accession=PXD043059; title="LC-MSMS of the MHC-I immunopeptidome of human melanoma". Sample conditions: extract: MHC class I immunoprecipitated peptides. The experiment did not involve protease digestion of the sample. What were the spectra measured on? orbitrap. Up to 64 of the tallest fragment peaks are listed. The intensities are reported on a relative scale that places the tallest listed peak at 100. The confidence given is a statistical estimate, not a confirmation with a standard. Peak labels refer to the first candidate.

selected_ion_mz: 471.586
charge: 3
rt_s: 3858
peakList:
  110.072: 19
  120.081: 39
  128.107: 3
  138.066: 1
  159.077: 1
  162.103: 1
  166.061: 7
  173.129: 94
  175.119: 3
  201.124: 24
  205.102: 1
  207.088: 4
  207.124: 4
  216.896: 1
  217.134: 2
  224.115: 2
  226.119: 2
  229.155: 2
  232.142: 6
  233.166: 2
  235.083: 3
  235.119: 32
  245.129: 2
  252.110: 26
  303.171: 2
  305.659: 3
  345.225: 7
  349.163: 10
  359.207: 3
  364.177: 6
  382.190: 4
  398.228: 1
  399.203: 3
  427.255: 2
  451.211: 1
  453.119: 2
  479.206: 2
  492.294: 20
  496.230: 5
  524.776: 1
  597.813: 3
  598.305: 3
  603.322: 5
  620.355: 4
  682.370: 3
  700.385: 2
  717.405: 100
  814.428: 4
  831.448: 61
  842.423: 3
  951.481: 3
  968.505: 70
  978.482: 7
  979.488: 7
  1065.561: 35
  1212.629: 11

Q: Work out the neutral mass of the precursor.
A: By the relation M = (m/z − 1.00728) × 3, M is 1411.736 Da.

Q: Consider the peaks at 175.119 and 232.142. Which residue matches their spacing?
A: It works out to 57.023, which fits glycine (G) (residue mass 57.021).

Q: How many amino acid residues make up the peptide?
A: Peptide length = 12 residues.

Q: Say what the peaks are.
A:
- 175.119: y1
- 232.142: y2
- 345.225: y3
- 492.294: y4
- 620.355: y5
- 717.405: y6
- 359.207: y6^2+
- 831.448: y7
- 968.505: y8
- 1065.561: y9
- 1212.629: y10
- 201.124: b2
- 603.322: y5-NH3
- 700.385: y6-NH3
- 814.428: y7-NH3
- 951.481: y8-NH3
- 524.776: y9-NH3^2+
- 598.305: y10-NH3^2+
- 173.129: a2
- 207.124: int. PH-CO
- 217.134: int. FP-CO
- 224.115: int. HN-CO
- 226.119: int. PQ
- 235.119: int. PH
- 245.129: int. FP
- 252.110: int. HN
- 349.163: int. PHN
- 382.190: int. FPH
- 496.230: int. FPHN
- 110.072: immonium H
- 120.081: immonium F

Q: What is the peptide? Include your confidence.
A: SLFPHNPQFIGR (firm)

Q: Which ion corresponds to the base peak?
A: m/z 717.405 represents y6, namely the last 6 residues (PQFIGR), charge 1+.